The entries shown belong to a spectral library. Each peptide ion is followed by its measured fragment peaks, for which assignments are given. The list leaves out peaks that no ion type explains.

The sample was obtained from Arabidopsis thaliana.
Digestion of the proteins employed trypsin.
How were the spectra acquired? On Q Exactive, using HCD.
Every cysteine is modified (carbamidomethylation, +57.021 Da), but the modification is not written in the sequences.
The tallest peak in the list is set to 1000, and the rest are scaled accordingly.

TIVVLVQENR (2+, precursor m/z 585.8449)
86.097   387 (imm L/I) / 87.056   111 (imm N) /
101.072   91 (imm Q) / 102.056   106 (imm E) /
158.093   101 (y1-NH3) / 175.119   375 (y1) /
187.144   1000 (a2) / 197.129   129 (b2-H2O) /
215.139   571 (b2) / 289.163   135 (y2) /
314.208   328 (b3) / 413.278   87 (b4) /
418.205   96 (y3) / 546.264   141 (y4) /
645.332   414 (y5) / 758.412   445 (y6) /
857.485   456 (y7) / 956.557   427 (y8)
Reliability: 0.99

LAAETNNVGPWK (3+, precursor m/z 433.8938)
102.055   109 (imm E) / 129.102   295 (y1-H2O) /
130.086   167 (y1-NH3) / 147.113   240 (y1) /
157.134   309 (a2) / 159.091   333 (imm W) /
185.128   339 (b2) / 207.113   50 (y3-NH3^2) /
215.626   66 (y3^2) / 256.168   104 (b3) /
272.124   54 (int AAE) / 330.141   57 (int TNN) /
333.192   153 (y2) / 385.207   80 (b4) /
430.244   264 (y3) / 469.254   60 (y4-H2O) /
487.266   1000 (y4) / 586.333   137 (y5) /
600.299   68 (b6) / 697.313   92 (b7-NH3) /
714.341   82 (b7)
Reliability: 0.99